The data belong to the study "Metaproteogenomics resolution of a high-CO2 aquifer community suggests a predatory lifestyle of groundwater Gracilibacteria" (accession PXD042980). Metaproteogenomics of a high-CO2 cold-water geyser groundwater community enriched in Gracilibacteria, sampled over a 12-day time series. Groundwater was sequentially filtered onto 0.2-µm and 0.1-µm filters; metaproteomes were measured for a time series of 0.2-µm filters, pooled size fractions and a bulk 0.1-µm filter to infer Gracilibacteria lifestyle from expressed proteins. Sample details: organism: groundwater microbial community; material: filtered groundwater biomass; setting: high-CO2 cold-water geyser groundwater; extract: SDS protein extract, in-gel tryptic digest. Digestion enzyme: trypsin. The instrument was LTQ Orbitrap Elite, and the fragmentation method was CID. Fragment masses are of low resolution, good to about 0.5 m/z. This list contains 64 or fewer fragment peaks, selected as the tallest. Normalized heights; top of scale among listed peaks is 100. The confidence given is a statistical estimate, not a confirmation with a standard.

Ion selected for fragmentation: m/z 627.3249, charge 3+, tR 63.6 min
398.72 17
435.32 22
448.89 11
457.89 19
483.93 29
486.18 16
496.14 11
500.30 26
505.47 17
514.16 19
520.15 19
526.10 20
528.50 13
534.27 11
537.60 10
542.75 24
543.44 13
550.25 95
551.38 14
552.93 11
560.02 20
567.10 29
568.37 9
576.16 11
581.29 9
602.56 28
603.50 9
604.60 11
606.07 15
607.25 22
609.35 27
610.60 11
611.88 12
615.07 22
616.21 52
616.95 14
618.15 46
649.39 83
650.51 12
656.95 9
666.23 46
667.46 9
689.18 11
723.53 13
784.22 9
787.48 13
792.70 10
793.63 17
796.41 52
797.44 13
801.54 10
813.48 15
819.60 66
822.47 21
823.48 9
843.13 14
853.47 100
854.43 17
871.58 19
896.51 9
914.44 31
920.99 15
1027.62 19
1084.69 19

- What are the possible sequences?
  LEGEREVTLGFVDLM[+15.9949]R - 99%

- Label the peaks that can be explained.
  853.47 -> y7; 550.25 -> y4; 649.39 -> y5; 819.60 -> y14++; 616.21 -> b11++; 796.41 -> y6; 666.23 -> b12++; 914.44 -> b8; 483.93 -> y8++; 542.75 -> b10++; 435.32 -> y3; 457.89 -> b8++; 1027.62 -> b9; 1084.69 -> b10; 854.43 -> y7 iso1; 813.48 -> b7; 551.38 -> y4 iso1; 723.53 -> b13++; 797.44 -> y6 iso1; 650.51 -> y5 iso1; 896.51 -> b8-H2O

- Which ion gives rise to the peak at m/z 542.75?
  Ion b10++ is the peak at m/z 542.75: the first 10 residues (LEGEREVTLG), charge 2+.

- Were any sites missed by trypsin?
  1, after R5.

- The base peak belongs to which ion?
  At m/z 853.47 the ion is y7, which denotes the last 7 residues (GFVDLMR), charge 1+.